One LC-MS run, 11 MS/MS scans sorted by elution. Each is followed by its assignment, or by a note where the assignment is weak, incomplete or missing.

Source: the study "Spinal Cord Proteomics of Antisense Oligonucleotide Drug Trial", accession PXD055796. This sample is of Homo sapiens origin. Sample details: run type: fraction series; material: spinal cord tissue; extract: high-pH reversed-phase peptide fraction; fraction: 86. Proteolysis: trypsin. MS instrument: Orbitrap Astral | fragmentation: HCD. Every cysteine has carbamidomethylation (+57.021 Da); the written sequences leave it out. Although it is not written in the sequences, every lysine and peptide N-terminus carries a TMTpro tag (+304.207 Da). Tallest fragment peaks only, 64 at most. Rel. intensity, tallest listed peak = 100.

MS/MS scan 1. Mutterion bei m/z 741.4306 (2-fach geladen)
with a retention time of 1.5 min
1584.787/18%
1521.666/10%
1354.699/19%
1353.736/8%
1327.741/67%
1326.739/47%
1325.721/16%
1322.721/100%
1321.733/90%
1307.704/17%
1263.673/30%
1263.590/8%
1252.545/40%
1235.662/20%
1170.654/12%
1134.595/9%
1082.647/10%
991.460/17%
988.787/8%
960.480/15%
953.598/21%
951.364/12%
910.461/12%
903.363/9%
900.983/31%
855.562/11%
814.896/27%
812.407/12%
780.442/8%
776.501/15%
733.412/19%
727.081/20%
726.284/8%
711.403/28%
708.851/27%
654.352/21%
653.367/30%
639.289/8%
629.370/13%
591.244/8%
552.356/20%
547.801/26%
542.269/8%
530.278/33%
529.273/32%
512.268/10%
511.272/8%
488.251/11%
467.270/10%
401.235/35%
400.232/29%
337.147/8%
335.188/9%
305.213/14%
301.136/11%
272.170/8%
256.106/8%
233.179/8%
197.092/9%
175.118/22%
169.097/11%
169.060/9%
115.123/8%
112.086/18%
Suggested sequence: TKDEPQR [more likely than not]
Neutral mass: 1480.847 Da
Ions assigned: 112.086 -> immonium R-NH3, 175.118 -> y1, 305.213 -> tag ion, 400.232 -> y3, 511.272 -> y4-H2O, 529.273 -> y4, 953.598 -> b3, 1082.647 -> b4

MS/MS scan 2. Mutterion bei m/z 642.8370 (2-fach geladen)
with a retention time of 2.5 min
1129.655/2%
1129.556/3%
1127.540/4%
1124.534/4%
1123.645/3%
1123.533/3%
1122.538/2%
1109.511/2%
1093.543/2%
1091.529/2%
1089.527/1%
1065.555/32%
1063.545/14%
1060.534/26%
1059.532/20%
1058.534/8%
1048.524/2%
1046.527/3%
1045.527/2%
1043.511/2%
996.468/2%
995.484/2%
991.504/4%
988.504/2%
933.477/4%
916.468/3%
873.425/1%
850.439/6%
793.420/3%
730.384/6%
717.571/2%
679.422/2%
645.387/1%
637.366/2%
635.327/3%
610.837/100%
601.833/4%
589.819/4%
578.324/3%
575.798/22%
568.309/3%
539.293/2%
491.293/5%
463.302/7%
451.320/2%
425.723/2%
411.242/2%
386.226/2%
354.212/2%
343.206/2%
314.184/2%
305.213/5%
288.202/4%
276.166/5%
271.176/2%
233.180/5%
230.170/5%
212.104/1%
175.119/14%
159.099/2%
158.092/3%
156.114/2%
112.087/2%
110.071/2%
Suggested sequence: WSSQGM(ox)LR [highly likely]
Backbone bonds with an ion: 6 of 7
Neutral mass: 1283.659 Da
Ions assigned: 112.087 -> immonium R-NH3, 158.092 -> y1-NH3, 175.119 -> y1, 271.176 -> y2-NH3, 288.202 -> y2, 305.213 -> tag ion, 463.302 -> a1, 491.293 -> b1, 578.324 -> b2, 610.837 -> precursor-CH4SO²⁺, 637.366 -> a3, 730.384 -> y7-CH4SO, 793.420 -> b4, 850.439 -> b5, 933.477 -> b6-CH4SO, 1093.543 -> b7-NH3

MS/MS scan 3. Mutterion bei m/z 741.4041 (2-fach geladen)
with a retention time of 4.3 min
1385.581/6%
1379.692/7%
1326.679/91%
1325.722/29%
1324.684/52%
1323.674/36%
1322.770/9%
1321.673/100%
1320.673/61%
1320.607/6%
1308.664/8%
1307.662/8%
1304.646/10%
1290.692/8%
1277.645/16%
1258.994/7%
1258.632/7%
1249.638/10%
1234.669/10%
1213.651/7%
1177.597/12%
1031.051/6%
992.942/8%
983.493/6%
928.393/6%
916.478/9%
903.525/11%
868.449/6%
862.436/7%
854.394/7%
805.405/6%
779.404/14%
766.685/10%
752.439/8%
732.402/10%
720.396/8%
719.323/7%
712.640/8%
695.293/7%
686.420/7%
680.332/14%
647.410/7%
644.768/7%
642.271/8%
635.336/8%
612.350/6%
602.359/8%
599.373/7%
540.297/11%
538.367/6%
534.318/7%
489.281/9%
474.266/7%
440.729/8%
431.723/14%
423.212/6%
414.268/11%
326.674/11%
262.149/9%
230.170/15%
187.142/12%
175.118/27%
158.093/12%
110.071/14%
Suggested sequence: CNTVTINLSR [highly likely]
Backbone bonds with an ion: 6 of 9
Neutral mass: 1480.794 Da
Ions assigned: 158.093 -> y1-NH3, 175.118 -> y1, 262.149 -> y2, 602.359 -> y5, 680.332 -> b3, 732.402 -> precursor-H2O²⁺, 779.404 -> b4, 862.436 -> b5-H2O, 903.525 -> y8

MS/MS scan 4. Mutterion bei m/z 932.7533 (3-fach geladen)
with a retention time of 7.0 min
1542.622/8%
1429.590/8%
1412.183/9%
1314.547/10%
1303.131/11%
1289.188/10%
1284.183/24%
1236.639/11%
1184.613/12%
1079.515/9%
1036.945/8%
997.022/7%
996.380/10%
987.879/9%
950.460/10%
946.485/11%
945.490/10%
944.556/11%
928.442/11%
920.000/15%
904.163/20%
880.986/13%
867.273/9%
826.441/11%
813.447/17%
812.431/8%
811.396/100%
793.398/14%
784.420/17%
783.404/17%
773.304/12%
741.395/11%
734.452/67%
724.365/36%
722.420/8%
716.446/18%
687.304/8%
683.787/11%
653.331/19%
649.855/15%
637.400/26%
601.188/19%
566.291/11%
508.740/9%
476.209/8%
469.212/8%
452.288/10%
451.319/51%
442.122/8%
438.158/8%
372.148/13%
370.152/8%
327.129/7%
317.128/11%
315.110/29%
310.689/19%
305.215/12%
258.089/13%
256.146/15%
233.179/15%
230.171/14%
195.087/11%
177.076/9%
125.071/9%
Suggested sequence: TCSASPGCCGSMMGQDAPWK [highly likely]
Backbone bonds with an ion: 9 of 19
Neutral mass: 2795.238 Da
Ions assigned: 305.215 -> tag ion, 310.689 -> y2-NH3²⁺, 315.110 -> internal PGC, 317.128 -> internal MGQ, 451.319 -> y1, 566.291 -> b2, 637.400 -> y2, 653.331 -> b3, 716.446 -> y3-H2O, 724.365 -> b4, 734.452 -> y3, 783.404 -> a5, 793.398 -> b5-H2O, 811.396 -> b5, 1036.945 -> y16²⁺, 1236.639 -> y8, 1429.590 -> b11, 1542.622 -> b12-H2O

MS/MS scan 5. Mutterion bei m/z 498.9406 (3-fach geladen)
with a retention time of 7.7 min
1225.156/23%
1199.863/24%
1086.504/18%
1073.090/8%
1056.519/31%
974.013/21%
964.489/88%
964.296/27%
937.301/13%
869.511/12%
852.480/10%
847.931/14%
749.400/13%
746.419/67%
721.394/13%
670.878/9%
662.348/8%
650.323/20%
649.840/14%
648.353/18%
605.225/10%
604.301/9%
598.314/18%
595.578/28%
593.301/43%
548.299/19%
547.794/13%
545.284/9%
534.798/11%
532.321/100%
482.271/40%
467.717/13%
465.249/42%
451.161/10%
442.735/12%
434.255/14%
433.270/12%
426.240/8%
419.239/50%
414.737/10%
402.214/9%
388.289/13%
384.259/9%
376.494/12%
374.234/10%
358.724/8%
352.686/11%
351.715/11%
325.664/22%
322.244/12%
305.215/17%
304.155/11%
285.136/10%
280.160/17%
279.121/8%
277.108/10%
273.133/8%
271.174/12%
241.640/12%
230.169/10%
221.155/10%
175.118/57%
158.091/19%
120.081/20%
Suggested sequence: CQGVVDIPFR [almost certain]
Backbone bonds with an ion: 7 of 9
Neutral mass: 1493.800 Da
Ions assigned: 120.081 -> immonium F, 158.091 -> y1-NH3, 175.118 -> y1, 305.215 -> tag ion, 402.214 -> y3-NH3, 414.737 -> y7-NH3²⁺, 419.239 -> y3, 465.249 -> b1, 532.321 -> y4, 593.301 -> b2, 650.323 -> b3, 721.394 -> a4, 746.419 -> y6, 749.400 -> b4

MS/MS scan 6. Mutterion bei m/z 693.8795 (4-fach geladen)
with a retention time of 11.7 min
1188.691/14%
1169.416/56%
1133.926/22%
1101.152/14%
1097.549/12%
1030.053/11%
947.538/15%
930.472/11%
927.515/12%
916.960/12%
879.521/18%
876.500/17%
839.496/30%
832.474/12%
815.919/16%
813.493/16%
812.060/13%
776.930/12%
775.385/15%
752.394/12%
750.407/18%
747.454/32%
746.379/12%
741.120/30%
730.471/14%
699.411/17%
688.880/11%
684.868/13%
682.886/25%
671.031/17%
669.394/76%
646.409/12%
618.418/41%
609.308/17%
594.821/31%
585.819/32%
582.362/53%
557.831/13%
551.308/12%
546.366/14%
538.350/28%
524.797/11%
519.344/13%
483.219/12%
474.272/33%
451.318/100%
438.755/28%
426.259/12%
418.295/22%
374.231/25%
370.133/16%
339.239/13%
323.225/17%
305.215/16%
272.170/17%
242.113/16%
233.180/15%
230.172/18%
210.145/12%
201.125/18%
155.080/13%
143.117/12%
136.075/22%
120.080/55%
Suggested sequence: LTVEEATASVSEGGGLQGISMK [highly likely]
Backbone bonds with an ion: 10 of 21
Neutral mass: 2771.489 Da
Ions assigned: 305.215 -> tag ion, 418.295 -> b1, 451.318 -> y1, 519.344 -> b2, 582.362 -> y2, 618.418 -> b3, 669.394 -> y3, 747.454 -> b4, 839.496 -> y5, 876.500 -> b5, 947.538 -> b6

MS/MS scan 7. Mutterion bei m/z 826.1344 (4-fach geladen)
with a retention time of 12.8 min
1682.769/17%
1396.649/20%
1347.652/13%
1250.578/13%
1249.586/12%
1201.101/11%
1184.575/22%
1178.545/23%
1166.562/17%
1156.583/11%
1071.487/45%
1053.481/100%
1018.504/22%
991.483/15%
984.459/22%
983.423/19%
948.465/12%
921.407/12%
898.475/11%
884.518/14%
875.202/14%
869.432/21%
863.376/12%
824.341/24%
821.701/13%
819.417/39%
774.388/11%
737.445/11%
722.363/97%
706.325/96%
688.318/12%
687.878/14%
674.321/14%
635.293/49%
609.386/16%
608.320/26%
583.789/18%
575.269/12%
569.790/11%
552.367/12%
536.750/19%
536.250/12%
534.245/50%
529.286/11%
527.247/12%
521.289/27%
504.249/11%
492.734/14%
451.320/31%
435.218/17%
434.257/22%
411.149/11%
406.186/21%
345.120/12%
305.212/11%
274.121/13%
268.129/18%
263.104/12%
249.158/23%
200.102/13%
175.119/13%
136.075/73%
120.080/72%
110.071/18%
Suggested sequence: ESSNFDSIYICPSTFACAQLATGAACR [almost certain]
Backbone bonds with an ion: 19 of 26
Neutral mass: 3300.508 Da
Ions assigned: 120.080 -> immonium F, 136.075 -> immonium Y, 175.119 -> y1, 200.102 -> internal AQ, 263.104 -> internal FD, 274.121 -> internal IC, 305.212 -> tag ion, 345.120 -> internal CPS, 406.186 -> y3, 434.257 -> b1, 521.289 -> b2, 534.245 -> y5, 608.320 -> b3, 635.293 -> y6, 688.318 -> y7-H2O, 706.325 -> y7, 722.363 -> b4, 819.417 -> y8, 869.432 -> b5, 921.407 -> y17²⁺, 984.459 -> b6, 1018.504 -> y10, 1053.481 -> b7-H2O, 1071.487 -> b7, 1156.583 -> a8, 1166.562 -> b8-H2O, 1178.545 -> y11, 1184.575 -> b8, 1249.586 -> y12, 1250.578 -> y12 iso1, 1396.649 -> y13

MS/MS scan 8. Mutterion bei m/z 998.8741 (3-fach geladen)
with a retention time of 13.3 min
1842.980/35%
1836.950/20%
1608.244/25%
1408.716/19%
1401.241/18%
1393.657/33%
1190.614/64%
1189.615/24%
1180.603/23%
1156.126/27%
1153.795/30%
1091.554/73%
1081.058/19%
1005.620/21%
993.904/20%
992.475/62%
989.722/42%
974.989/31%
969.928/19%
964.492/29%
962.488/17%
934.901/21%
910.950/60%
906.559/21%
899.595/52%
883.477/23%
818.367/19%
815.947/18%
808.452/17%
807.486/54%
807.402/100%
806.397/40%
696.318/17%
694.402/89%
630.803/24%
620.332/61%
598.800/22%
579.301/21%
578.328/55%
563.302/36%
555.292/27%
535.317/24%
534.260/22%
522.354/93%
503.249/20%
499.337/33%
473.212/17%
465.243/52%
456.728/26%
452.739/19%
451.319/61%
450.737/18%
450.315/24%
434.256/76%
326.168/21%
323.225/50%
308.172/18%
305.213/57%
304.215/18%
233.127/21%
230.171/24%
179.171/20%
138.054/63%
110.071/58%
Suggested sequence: CINDPYLEVLETMDNKK [highly likely]
Backbone bonds with an ion: 7 of 16
Neutral mass: 2993.600 Da
Ions assigned: 305.213 -> tag ion, 451.319 -> y1, 465.243 -> b1, 499.337 -> y3²⁺, 578.328 -> b2, 807.402 -> b4, 1180.603 -> b7, 1408.716 -> b9

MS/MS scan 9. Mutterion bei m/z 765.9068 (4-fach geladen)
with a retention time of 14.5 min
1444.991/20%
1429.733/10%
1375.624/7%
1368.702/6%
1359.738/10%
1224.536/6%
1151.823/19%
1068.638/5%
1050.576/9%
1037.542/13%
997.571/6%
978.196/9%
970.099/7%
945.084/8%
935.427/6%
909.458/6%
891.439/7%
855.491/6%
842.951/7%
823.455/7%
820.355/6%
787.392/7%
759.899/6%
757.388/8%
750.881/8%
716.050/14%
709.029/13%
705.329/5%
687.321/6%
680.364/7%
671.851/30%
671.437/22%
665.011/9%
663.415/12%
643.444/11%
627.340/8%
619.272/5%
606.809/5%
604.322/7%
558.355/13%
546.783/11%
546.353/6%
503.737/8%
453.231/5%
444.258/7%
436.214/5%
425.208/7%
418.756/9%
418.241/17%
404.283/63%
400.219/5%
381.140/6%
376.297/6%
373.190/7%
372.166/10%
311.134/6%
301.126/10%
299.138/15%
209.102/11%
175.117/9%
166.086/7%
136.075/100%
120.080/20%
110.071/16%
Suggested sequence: VPGLYYFVYHASHTANLCVLLYR [almost certain]
Backbone bonds with an ion: 11 of 22
Neutral mass: 3059.598 Da
Ions assigned: 110.071 -> immonium H, 120.080 -> immonium F, 136.075 -> immonium Y, 175.117 -> y1, 209.102 -> internal HA, 372.166 -> internal YHA, 373.190 -> internal LCV, 400.219 -> internal TANL, 404.283 -> b1, 558.355 -> b3, 643.444 -> a4, 663.415 -> y5, 671.437 -> b4, 671.851 -> y11-NH3²⁺, 680.364 -> y11²⁺, 709.029 -> b16³⁺, 750.881 -> y13-NH3²⁺, 823.455 -> y6, 909.458 -> y15²⁺, 997.571 -> b6, 1050.576 -> y8, 1359.738 -> y11, 1429.733 -> y12-NH3

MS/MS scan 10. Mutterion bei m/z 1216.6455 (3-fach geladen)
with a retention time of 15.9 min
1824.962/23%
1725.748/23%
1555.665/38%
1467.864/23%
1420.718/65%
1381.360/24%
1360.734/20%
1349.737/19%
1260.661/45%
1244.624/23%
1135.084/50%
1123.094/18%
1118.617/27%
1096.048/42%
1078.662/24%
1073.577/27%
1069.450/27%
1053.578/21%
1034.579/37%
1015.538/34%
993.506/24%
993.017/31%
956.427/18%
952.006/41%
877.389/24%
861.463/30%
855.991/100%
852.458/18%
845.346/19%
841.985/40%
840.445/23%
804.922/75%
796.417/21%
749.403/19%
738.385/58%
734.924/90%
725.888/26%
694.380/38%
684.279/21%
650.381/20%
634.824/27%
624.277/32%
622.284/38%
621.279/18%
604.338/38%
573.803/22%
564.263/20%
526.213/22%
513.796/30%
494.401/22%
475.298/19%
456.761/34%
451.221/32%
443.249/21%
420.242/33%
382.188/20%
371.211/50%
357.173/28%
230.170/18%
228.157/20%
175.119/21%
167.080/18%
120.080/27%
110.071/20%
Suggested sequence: SYRPAQVTWSQLPEVVELGILDQLSTEER [highly likely]
Backbone bonds with an ion: 7 of 28
Neutral mass: 3646.915 Da
Ions assigned: 175.119 -> y1, 357.173 -> internal LDQ, 604.338 -> b8²⁺, 621.279 -> y5, 694.380 -> b3-NH3, 796.417 -> b11-NH3²⁺, 804.922 -> b11²⁺, 852.458 -> b12-H2O²⁺, 861.463 -> b12²⁺, 1015.538 -> b15-NH3²⁺, 1073.577 -> b16²⁺, 1420.718 -> y25²⁺

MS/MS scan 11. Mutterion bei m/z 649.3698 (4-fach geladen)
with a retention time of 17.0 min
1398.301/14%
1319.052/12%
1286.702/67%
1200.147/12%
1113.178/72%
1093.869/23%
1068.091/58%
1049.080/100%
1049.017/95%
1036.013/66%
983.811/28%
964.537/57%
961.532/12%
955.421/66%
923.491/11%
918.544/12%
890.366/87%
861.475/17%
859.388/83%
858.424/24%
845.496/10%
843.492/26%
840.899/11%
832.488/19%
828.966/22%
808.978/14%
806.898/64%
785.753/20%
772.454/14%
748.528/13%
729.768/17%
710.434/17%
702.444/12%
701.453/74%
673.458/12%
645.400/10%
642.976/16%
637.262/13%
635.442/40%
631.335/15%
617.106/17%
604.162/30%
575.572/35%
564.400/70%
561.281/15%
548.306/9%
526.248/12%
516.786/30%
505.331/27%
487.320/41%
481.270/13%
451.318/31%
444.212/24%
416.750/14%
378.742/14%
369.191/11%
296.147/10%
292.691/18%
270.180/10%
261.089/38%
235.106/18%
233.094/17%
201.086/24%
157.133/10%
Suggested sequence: ISPVMEAEELTNDILAIK [highly likely]
Backbone bonds with an ion: 8 of 17
Neutral mass: 2593.450 Da
Ions assigned: 451.318 -> y1, 487.320 -> b2-H2O, 505.331 -> b2, 564.400 -> y2, 635.442 -> y3, 673.458 -> a4, 701.453 -> b4, 748.528 -> y4, 832.488 -> b5, 961.532 -> b6